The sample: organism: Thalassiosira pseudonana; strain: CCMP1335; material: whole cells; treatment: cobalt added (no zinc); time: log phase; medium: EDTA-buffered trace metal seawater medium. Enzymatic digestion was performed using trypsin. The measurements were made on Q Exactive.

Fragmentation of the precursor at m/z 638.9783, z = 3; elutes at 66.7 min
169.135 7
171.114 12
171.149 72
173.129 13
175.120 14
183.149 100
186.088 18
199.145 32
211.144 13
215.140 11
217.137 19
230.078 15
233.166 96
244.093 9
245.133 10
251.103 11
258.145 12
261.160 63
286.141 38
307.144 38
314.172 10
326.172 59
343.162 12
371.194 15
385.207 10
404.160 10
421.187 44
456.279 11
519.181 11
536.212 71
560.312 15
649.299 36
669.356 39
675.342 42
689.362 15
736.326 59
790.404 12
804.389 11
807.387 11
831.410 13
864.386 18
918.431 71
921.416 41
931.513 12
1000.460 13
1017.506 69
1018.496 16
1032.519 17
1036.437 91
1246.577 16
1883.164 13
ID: VVDGIGQPIDGGASLDNC(cam)K
Certainty: 0.99
Chemical formula: C79H131N23O30S | Calculated monoisotopic mass: 1913.9153 Da | Precursor mass error: -1.2 ppm | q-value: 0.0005 | Protein match: ATP synthase subunit alpha (atpA, B8C6C6) | Protein positions: 144-162 | Neutral mass: 1913.913 Da | Order taken from the database: I5-Q7, P8-I9, G12-A13, C18-K19
Peak assignments: 171.114 is int. GI; 171.149 is a2; 183.149 is int. PI-CO; 186.088 is int. GQ; 199.145 is b2; 211.144 is int. PI; 230.078 is int. DN; 286.141 is int. DGI; 307.144 is y2; 314.172 is b3; 326.172 is int. PID; 343.162 is int. LDN; 371.194 is b4; 385.207 is int. VDGI; 404.160 is y3-NH3; 421.187 is y3; 519.181 is y4-NH3; 536.212 is y4; 649.299 is y5; 669.356 is b7; 736.326 is y6; 864.386 is y8; 921.416 is y9; 1036.437 is y10; 1246.577 is y12